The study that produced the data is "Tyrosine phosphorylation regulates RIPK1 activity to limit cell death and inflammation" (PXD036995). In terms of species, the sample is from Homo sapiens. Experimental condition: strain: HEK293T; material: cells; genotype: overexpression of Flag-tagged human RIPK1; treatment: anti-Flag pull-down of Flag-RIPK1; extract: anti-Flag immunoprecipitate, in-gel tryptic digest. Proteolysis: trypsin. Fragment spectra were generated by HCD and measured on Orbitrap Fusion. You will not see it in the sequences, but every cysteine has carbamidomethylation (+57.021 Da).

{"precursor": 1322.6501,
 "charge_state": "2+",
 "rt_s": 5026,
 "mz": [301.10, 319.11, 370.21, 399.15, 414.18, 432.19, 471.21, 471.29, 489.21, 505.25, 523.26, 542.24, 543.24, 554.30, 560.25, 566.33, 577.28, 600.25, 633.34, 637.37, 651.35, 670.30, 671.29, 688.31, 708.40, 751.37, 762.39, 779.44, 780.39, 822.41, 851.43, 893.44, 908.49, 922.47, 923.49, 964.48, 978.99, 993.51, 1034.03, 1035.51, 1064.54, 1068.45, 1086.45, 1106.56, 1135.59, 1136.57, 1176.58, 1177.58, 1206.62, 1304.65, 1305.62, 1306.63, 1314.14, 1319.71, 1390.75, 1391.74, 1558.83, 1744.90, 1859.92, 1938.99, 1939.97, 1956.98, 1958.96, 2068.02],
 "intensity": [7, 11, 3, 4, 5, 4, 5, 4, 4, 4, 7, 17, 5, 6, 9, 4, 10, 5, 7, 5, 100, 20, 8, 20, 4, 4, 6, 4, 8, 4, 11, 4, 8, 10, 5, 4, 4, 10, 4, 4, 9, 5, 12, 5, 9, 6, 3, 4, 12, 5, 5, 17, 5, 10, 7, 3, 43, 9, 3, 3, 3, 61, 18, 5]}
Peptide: CGTLGAQPDGEPAALAAAAAAEPPFYK
Estimated confidence: 99%
Modified residues: only the fixed ones; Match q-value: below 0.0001; Observed mass: 2643.286 Da; Order taken from the database: C1-T3, G10-E11, P12-A13, P24-K27
Identified fragments: y4 (554.30) | y5 (651.35) | y6 (780.39) | y7 (851.43) | y8 (922.47) | y9 (993.51) | y10 (1064.54) | y11 (1135.59) | y12 (1206.62) | y13 (1319.71) | y14 (1390.75) | y16 (1558.83) | y18 (1744.90) | y19 (1859.92) | y20 (1956.98) | y20(2+) (978.99) | b3 (319.11) | b4 (432.19) | b5 (489.21) | b6 (560.25) | b7 (688.31) | b11 (1086.45) | y6-H2O (762.39) | y20-NH3 (1939.97) | y21-NH3 (2068.02) | y21-H2O(2+) (1034.03) | b3-H2O (301.10) | b4-H2O (414.18) | b5-H2O (471.21) | b6-H2O (542.24) | b7-H2O (670.30) | b7-NH3 (671.29) | b11-H2O (1068.45) | precursor-NH3(2+) (1314.14) | int. LGAQ (370.21) | int. PDGE (399.15) | int. PPFY (505.25)